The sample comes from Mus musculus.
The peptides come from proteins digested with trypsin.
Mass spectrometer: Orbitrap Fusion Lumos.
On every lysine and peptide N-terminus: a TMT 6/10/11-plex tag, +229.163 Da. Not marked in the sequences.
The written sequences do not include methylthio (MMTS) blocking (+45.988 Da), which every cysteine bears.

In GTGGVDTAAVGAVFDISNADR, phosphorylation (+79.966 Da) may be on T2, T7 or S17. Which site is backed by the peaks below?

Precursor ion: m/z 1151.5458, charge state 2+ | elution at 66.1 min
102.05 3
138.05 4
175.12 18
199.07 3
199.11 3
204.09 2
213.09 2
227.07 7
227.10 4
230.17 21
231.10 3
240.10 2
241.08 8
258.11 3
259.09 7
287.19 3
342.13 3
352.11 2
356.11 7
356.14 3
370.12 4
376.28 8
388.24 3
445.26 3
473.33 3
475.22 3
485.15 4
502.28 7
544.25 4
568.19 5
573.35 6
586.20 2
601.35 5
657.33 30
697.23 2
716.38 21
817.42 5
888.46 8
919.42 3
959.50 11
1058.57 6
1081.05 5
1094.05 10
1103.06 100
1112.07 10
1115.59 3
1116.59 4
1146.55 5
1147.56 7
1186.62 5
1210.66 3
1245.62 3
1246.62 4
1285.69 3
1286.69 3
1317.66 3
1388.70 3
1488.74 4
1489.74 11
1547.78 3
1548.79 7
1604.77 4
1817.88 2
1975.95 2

Take b8 at 888.46, b9 at 959.50 and b10 at 1058.57: this evidence fits S17 and not T7. b6 at 716.38, b8 at 888.46 and b9 at 959.50 can be matched with the modification on S17, but not with it on T2. The peptide is GTGGVDTAAVGAVFDIS(ph)NADR, with the modification on S17.

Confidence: 99%
Marked peaks: {"y1": 175.12, "y4": 475.22, "b1": 287.19, "b2": 388.24, "b3": 445.26, "b4": 502.28, "b5": 601.35, "b6": 716.38, "b7": 817.42, "b8": 888.46, "b9": 959.50, "b10": 1058.57, "b11": 1115.59, "b12": 1186.62, "b13": 1285.69, "b15": 1547.78, "y5-H3PO4": 544.25, "y6-H3PO4": 657.33, "y8-H3PO4": 919.42, "y11-H3PO4": 1146.55, "y12-H3PO4": 1245.62, "y15-H3PO4": 1488.74, "a5": 573.35, "whole tag": 230.17, "b11 13C": 1116.59, "y12-H3PO4 13C": 1246.62, "b13 13C": 1286.69}